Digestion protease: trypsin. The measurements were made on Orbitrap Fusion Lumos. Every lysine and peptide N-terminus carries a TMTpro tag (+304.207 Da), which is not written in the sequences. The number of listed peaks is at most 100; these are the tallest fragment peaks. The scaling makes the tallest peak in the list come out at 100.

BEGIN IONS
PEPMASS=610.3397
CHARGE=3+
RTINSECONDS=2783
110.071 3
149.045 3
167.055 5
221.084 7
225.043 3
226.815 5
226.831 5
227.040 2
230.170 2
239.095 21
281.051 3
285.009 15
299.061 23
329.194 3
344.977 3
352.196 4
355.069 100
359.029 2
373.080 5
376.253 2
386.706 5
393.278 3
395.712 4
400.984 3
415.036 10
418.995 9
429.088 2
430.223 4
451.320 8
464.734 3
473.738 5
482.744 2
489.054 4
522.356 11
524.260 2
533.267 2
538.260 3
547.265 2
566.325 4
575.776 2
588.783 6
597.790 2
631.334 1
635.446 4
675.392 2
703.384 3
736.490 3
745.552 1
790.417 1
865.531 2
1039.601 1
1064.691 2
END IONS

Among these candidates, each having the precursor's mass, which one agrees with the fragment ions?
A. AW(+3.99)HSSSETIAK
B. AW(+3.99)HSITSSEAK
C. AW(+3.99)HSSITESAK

Candidate A.

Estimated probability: 0.90
Fragment matches:
* 522.356 = y2
* 451.320 = y1
* 588.783 = b8-H2O++
* 473.738 = b6-H2O++
* 386.706 = b4-H2O++
* 566.325 = b2
* 430.223 = b5-H2O++
* 395.712 = b4++
* 352.196 = b3++
* 635.446 = y3
* 736.490 = y4
* 110.071 = Imm-H
* 538.260 = b7-H2O++
* 703.384 = b3
* 597.790 = b8++
* 376.253 = b1
* 482.744 = b6++
* 675.392 = a3
* 547.265 = b7++
* 865.531 = y5
* 1039.601 = y7
* 790.417 = b4